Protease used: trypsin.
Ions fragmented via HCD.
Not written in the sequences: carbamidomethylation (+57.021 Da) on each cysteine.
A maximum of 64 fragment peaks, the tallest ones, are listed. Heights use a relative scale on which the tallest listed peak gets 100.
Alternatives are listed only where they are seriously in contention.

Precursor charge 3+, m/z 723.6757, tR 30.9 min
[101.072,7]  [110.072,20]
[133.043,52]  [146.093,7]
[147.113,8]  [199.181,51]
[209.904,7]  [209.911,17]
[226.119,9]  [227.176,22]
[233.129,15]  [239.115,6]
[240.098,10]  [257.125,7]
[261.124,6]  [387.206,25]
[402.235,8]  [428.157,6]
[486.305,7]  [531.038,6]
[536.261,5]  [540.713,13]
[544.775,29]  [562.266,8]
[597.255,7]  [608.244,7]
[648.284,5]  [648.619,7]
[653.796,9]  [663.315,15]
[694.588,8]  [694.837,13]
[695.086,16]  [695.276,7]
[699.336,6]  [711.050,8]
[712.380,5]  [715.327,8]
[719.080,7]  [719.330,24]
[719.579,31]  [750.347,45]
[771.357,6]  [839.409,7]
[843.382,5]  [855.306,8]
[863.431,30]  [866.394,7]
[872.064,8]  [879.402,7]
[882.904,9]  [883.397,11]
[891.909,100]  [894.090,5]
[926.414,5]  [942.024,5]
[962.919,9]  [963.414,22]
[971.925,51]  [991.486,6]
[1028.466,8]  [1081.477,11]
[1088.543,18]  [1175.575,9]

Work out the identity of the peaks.
- 147.113: y(1) +K
- 402.235: y(4) +GPT
- 562.266: y(5) +C
- 663.315: y(6) +T
- 750.347: y(7) +S
- 863.431: y(8) +L
- 991.486: y(9) +Q
- 1088.543: y(10) +P
- 544.775: y(10)^2+
- 1175.575: y(11) +S
- 771.357: y(14)^2+ +HND
- 843.382: y(16)^2+ +SG
- 891.909: y(17)^2+ +P
- 971.925: y(18)^2+ +C
- 648.284: y(18)^3+
- 1028.466: y(19)^2+ +L
- 227.176: b(2) +LL
- 387.206: b(3) +C
- 1081.477: b(10)
- 653.796: b(12)^2+ +PQ
- 536.261: y(10)-NH3^2+
- 882.904: y(17)-H2O^2+
- 883.397: y(17)-NH3^2+
- 962.919: y(18)-H2O^2+
- 963.414: y(18)-NH3^2+
- 199.181: a(2)
- 226.119: internal PQ
- 608.244: internal PSGHND
- 101.072: imm. Q
- 110.072: imm. H
- 133.043: imm. C(cam)
- 648.619: y(18)^3+ M+1

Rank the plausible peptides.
{"LLCPSGHNDSPQLSTCGPTK": 0.99}